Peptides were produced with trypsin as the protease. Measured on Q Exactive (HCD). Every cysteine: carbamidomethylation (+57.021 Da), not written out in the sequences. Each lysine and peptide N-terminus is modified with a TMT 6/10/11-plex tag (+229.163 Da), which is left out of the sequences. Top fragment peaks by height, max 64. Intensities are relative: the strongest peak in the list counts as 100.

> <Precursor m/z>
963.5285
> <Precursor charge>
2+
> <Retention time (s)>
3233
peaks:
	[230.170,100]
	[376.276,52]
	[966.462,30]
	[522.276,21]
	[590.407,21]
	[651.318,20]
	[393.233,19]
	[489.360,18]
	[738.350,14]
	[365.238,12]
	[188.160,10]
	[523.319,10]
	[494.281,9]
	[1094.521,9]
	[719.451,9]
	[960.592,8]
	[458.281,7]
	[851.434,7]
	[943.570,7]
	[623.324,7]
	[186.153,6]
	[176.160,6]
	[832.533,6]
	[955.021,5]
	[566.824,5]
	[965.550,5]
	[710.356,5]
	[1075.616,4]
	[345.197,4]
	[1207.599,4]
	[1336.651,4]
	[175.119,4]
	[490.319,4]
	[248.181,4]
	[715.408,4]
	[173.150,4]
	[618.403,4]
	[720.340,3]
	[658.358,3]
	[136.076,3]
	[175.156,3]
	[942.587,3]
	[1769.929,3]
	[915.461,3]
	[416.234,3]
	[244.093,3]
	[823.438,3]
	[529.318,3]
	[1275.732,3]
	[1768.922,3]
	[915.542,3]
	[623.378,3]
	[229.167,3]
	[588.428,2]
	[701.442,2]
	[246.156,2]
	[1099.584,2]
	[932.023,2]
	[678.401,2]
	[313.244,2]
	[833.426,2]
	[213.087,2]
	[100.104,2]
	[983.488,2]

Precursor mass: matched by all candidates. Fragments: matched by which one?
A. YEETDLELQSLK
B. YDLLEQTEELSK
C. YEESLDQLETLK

Answer: C, YEESLDQLETLK. Looking at matched b and y ions, we get 6 for A, 2 for B and 17 for C.

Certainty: 0.99
Fragment assignments:
- y1, 376.276
- y2, 489.360
- y3, 590.407
- y4, 719.451
- y5, 832.533
- y6, 960.592
- y7, 1075.616
- y9, 1275.732
- b1, 393.233
- b2, 522.276
- b3, 651.318
- b4, 738.350
- b5, 851.434
- b6, 966.462
- b7, 1094.521
- b8, 1207.599
- b9, 1336.651
- y4-H2O, 701.442
- y6-H2O, 942.587
- y6-NH3, 943.570
- b4-H2O, 720.340
- b5-H2O, 833.426
- a1, 365.238
- a2, 494.281
- a3, 623.324
- a4, 710.356
- a5, 823.438
- precursor-NH3++, 955.021
- internal-DQ, 244.093
- immonium Y, 136.076
- cleaved tag, 230.170